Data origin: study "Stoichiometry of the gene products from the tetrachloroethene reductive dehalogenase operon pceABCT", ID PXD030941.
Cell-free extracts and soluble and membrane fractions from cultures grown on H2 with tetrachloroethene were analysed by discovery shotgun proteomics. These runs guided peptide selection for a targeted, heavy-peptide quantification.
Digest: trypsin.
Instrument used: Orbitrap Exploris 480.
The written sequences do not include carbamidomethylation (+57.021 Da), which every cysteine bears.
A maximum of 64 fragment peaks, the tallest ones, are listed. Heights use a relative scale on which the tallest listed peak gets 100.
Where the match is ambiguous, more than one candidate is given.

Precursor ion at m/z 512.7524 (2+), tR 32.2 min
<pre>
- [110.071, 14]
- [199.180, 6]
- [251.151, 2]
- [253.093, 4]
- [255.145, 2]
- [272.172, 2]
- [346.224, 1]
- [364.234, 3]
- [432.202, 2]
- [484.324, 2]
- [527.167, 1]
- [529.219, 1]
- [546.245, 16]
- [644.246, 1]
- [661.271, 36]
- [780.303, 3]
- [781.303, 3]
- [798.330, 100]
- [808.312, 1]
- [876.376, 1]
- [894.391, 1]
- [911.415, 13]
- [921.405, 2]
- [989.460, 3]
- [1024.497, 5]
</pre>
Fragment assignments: 798.330 y6 | 661.271 y5 | 546.245 y4 | 110.071 imm. H | 911.415 y7 | 199.180 a2 | 1024.497 precursor | 253.093 HD internal | 781.303 y6-NH3 | 364.234 b3 | 255.145 y2-NH3 | 251.151 LH internal | 272.172 y2 | 432.202 y3 | 527.167 HDNC internal | 644.246 y5-NH3 | 346.224 b3-H2O | 529.219 y4-NH3 | 894.391 y7-NH3
Suggested sequence: LLHDNCPR
Probability: 99%
PTMs: only the fixed ones; Chemical formula: C42H69N15O13S; Calculated monoisotopic mass: 1023.4920 Da; Bond coverage: 6 of 7; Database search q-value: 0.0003; Measured neutral mass: 1023.490 Da